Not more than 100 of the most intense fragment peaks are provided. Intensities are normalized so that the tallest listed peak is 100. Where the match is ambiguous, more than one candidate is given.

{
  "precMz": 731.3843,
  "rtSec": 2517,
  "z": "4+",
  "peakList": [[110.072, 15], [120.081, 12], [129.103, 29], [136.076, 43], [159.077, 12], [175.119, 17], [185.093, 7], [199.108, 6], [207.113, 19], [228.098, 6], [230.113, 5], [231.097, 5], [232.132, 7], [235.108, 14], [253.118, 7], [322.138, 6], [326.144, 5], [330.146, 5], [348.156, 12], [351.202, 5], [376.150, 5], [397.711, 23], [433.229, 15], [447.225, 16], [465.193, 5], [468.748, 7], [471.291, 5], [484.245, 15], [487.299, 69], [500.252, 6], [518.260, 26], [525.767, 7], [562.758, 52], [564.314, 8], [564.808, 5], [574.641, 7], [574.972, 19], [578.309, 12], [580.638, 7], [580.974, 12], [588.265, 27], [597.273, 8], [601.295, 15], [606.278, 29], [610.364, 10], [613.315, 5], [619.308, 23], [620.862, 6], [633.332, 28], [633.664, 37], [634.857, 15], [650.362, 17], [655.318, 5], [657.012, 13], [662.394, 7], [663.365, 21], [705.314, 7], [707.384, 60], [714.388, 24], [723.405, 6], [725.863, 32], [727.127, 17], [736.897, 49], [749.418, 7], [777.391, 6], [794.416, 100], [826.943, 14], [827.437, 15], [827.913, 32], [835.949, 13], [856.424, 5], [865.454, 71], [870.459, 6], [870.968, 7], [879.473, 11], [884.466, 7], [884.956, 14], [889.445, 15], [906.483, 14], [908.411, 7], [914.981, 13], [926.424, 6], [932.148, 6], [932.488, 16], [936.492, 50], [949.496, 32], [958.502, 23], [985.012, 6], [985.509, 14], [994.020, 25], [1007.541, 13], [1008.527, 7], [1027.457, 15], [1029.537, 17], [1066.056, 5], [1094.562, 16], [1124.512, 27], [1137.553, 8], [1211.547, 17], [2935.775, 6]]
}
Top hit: KKVDLFEASHLGFPTSASAAASGYPSKR
Chance of being right: 99%
Elemental formula: C131H204N36O40
Mass error: +1.6 ppm
Cleavages seen: 19 of 27
From protein: Transcription factor Gibbin (AHDC1, Q5TGY3)
Location: 1237-1264
Residues whose order the peaks leave open: L5-H10, P14-T15, P25-K27
Fragment annotation: 175.119: y1, 487.299: y4, 650.362: y5, 707.384: y6, 794.416: y7, 397.711: y7++, 865.454: y8, 433.229: y8++, 936.492: y9, 468.748: y9++, 1094.562: y11, 725.863: y15++, 484.245: y15+++, 827.913: y17++, 884.466: y18++, 856.424: y25+++, 889.445: y26+++, 932.148: y27+++, 129.103: b2++, 471.291: b4, 578.309: b10++, 634.857: b11++, 663.365: b12++, 736.897: b13++, 835.949: b15++, 879.473: b16++, 914.981: b17++, 958.502: b18++, 994.020: b19++, 1029.537: b20++, 633.332: y5-NH3, 777.391: y7-NH3, 826.943: b15-H2O++, 827.437: b15-NH3++, 870.459: b16-H2O++, 949.496: b18-H2O++, 985.012: b19-H2O++, 985.509: b19-NH3++, 727.127: precursor-NH3++++, 159.077: int AS, 185.093: int PS, 199.108: int PT, 230.113: int ASA, 330.146: int FEA-H2O, 348.156: int FEA, 110.072: imm H, 120.081: imm F, 136.076: imm Y, 870.968: b16-H2O++ iso1, 932.488: y27+++ iso1

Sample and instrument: This one is from Homo sapiens. Peptides were generated by digestion with trypsin. Fragmentation mode: HCD.